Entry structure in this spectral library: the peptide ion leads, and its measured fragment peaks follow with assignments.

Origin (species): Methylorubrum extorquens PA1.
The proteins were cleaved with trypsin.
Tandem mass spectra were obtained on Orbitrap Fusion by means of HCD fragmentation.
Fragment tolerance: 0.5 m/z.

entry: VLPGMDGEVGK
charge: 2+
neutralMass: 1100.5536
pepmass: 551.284
mass/charge height label
129.2 0.03 y1-H2O
133.0 0.01
136.2 0.01
143.2 0.02
147.2 0.02
155.2 0.05
157.1 0.02
175.1 0.02
185.2 0.15 a2
186.1 0.02
204.1 0.04 y2
213.2 0.06 b2
223.2 0.03
232.9 0.01
286.2 0.01
303.2 0.04 y3
309.0 0.01
321.3 0.02
322.8 0.02
327.3 0.01
369.0 0.01
371.5 0.02
383.0 0.02
401.1 0.03
414.5 0.01
416.3 0.03
417.4 0.01
422.1 0.01
432.1 0.01
436.2 0.02
445.3 1.00 y9^2+
451.4 0.01
486.5 0.02
489.4 0.03 y5
495.2 0.01
502.1 0.02
508.5 0.02
529.5 0.01
542.7 0.02
543.5 0.01
556.5 0.01
559.0 0.02
572.3 0.01
587.2 0.01
604.3 0.05 y6
632.2 0.01
649.4 0.01
673.4 0.01
686.5 0.02
687.4 0.02
696.7 0.01
735.4 0.06 y7
736.3 0.02 y7 isotope
754.1 0.01
792.4 0.09 y8
793.4 0.03 y8 isotope
808.4 0.03
809.3 0.02
859.4 0.01
860.4 0.01
889.4 0.14 y9
890.5 0.04 y9 isotope
971.6 0.01
$$$$
Confidence: firm

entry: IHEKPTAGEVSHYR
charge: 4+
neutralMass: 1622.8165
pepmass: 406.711
mass/charge height label
110.2 0.52 immonium H
129.3 0.65
155.1 0.16
166.1 0.26
171.2 0.21
173.2 0.17
175.1 0.35 y1
181.1 0.20
186.9 0.17
197.2 0.18
223.1 0.18 a2
234.1 0.34
238.1 0.40
239.3 0.19
240.2 0.47
251.2 0.32 b2
258.2 0.18
267.0 0.39
281.8 0.41 y4^2+
283.0 0.16
288.2 0.24
311.1 0.19
312.2 0.24
330.0 0.14
331.7 0.14
336.2 0.16
338.1 0.37 y2
339.4 0.14
345.1 0.15
359.3 0.15
360.5 0.17
368.2 0.21
369.4 0.20
372.9 0.31
374.0 1.00
378.5 0.51
379.4 0.22
380.2 0.21
386.8 0.17
388.0 0.27
389.0 0.27
395.2 0.26
400.1 0.30
412.6 0.18
415.8 0.16
416.7 0.17
424.3 0.26 y7^2+
425.6 0.28
439.5 0.14
452.5 0.17
460.0 0.38 y8^2+
467.3 0.19
475.4 0.58 y3
504.5 0.18 y13^3+
530.3 0.29
558.9 0.20 y10^2+
562.3 0.66 y4
563.4 0.19 y4 isotope
643.3 0.15 y5-H2O
661.4 0.37 y5
662.5 0.18 y5 isotope
847.4 0.30 y7
918.4 0.17 y8
919.5 0.15
$$$$
Confidence: firm

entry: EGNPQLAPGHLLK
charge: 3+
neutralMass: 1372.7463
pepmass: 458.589
mass/charge height label
120.2 0.20
129.2 0.21
130.3 0.16
141.2 0.16
143.3 0.12
147.1 0.15 y1
157.2 0.16
169.1 0.31
173.1 0.35
175.1 0.40
185.2 0.13
187.1 0.15 b2 or y3^2+
199.1 0.23
201.1 0.46
226.1 0.63
229.4 0.18
243.8 0.15
255.0 0.16
263.9 0.14
266.9 0.14
283.0 0.45 b3-H2O
292.3 0.15
301.0 0.12 b3
332.7 1.00 y6^2+
333.6 0.17
335.8 0.14
338.1 0.14
340.2 0.15
342.0 0.14
353.0 0.19
358.7 0.27
368.2 0.25 y7^2+
385.2 0.33
397.2 0.19
405.3 0.30
410.2 0.15
415.2 0.12
424.8 0.19 y8^2+
437.2 0.37
448.4 0.14
449.8 0.30
487.2 0.17
491.2 0.23
508.1 0.32
509.1 0.15
510.3 0.26 y4
518.4 0.22
520.0 0.14
526.2 0.13 b5
529.1 0.19
537.6 0.31 y10^2+
564.5 0.14
567.5 0.33 y5
568.6 0.19
616.4 0.27
617.5 0.19
622.2 0.23
639.3 0.23 b6
648.3 0.15
664.4 0.82 y6
665.5 0.31 y6 isotope
715.6 0.24
716.6 0.19
735.6 0.24 y7
$$$$
Confidence: firm